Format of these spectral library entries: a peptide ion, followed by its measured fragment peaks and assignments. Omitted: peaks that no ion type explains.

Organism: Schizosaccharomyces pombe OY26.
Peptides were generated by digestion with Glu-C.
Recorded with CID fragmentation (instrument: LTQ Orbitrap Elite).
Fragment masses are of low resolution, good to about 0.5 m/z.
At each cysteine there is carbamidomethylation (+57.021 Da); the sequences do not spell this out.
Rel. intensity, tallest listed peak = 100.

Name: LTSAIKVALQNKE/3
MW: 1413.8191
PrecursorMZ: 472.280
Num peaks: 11
197.0 4 b2-H2O+
215.0 6 b2+
390.1 2 y3+
395.0 11 y11-H2O+++
518.4 2 y4+
522.0 8 y9++
557.5 6 y10++
592.0 21 y11-H2O++
600.9 100 y11++
631.3 2 y5+
651.5 16 y12++
P(correct): 99%

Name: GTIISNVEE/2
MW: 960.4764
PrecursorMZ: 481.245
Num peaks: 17
148.0 6 y1+
254.1 29 b3-H2O+
259.1 16 y2-H2O+
272.2 16 b3+
277.1 12 y2+
357.3 18 a4+
376.3 17 y3+
385.3 44 b4+
454.3 12 b5-H2O+
490.3 8 y4+
577.3 100 y5+
578.3 3 y5+ 13C
586.4 12 b6+
685.5 14 b7+
690.4 15 y6+
796.5 9 b8-H2O+
814.4 27 b8+
P(correct): 99%